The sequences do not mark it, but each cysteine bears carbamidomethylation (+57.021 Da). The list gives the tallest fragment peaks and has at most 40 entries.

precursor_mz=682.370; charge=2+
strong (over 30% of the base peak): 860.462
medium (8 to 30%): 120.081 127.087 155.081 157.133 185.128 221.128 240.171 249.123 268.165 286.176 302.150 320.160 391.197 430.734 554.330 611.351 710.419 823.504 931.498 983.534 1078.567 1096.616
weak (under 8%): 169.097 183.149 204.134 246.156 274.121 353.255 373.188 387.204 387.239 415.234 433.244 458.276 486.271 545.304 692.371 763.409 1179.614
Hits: {"LATFAPAFAVEAR": "very strong"}
Modifications: none; Chemical formula: C64H98N16O17; Monoisotopic mass: 1362.7296 Da; Share of listed intensity explained: 65%; Bond coverage: 8 of 12; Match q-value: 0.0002
Explained peaks:
246.156	y(2) +AR
545.304	y(5) +AVE
692.371	y(6) +F
763.409	y(7) +A
860.462	y(8) +P
430.734	y(8)^2
931.498	y(9) +A
1078.567	y(10) +F
1179.614	y(11) +T
185.128	b(2) +LA
286.176	b(3) +T
433.244	b(4) +F
268.165	b(3)-H2O
415.234	b(4)-H2O
486.271	b(5)-H2O
157.133	a(2)
169.097	internal AP
221.128	internal TF-CO
249.123	internal TF
302.150	internal ATF-H2O
320.160	internal ATF
387.204	internal FAPA
391.197	internal ATFA
120.081	Imm-F
Likely interfering peptide: GPILCLVGPPGVGK (2+), giving b(2) 155.081, y(2) 204.134, y(6) 554.330, y(7) 611.351, y(8) 710.419, y(9) 823.504, y(10) 983.534, y(11) 1096.616

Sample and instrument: Protease for the digest: trypsin. MS/MS on Orbitrap Exploris 480, fragmentation by HCD.